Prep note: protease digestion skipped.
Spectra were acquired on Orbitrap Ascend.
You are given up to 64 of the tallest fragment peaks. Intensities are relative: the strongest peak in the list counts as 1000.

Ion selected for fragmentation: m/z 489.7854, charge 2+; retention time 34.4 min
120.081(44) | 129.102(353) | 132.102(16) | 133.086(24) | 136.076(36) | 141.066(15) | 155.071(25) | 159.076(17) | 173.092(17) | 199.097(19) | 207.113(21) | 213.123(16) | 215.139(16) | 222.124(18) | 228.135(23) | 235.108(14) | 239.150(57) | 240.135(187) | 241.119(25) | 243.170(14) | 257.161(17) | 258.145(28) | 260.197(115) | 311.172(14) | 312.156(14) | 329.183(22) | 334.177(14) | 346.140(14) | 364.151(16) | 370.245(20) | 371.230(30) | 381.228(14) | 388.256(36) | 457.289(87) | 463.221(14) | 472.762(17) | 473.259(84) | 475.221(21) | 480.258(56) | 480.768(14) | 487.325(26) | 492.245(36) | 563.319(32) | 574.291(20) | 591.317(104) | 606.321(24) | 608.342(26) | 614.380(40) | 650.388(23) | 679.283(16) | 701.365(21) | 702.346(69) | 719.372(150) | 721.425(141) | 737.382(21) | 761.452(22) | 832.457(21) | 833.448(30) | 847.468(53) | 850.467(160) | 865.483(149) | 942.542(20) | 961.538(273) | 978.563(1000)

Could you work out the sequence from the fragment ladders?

Charge 2+ and m/z 489.7854 put the neutral mass of the precursor at 977.556 Da.

y series read C-terminus first; origin at water plus a proton (19.018):
y1 132.102: +113.084 = L/I
y2 260.197: +128.095 = K
y3 388.256: +128.059 = Q
y4 487.325: +99.069 = V
y5 650.388: +163.063 = Y
y6 721.425: +71.037 = A
y7 850.467: +129.042 = E
The whole peptide (MH+) lies 128.10 above the last y ion, matching K

The b ions, taken from the N-terminus, build up from a proton (1.007):
b2 258.145: +257.138 = a gap that may be E + K, or R + T (this step gives no order)
b3 329.183: +71.038 = A
b4 492.245: +163.062 = Y
b5 591.317: +99.072 = V
b6 719.372: +128.055 = Q
b7 847.468: +128.096 = K
From the final b ion to the whole peptide (MH+ minus water): 113.08 = L/I

The matched sequence, KEAYVQKL, has a theoretical mass of 977.555 Da. Note that the steps do not separate L from I.

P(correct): 0.99
Peak identities: y1 132.102; immonium Y 136.076; b2-H2O 240.135; b2-NH3 241.119; y2-NH3 243.170; b2 258.145; y2 260.197; b3-H2O 311.172; b3-NH3 312.156; b3 329.183; int(AYV) 334.177; int(EAY-H2O) 346.140; int(EAY) 364.151; y3-H2O 370.245; y3-NH3 371.230; y3 388.256; int(EAYV) 463.221; b4-NH3 475.221; y4 487.325; b4 492.245; a5 563.319; b5-NH3 574.291; b5 591.317; y5 650.388; b6-H2O 701.365; b6-NH3 702.346; b6 719.372; y6 721.425; y7-H2O 832.457; y7-NH3 833.448; b7 847.468; y7 850.467; precursor 978.563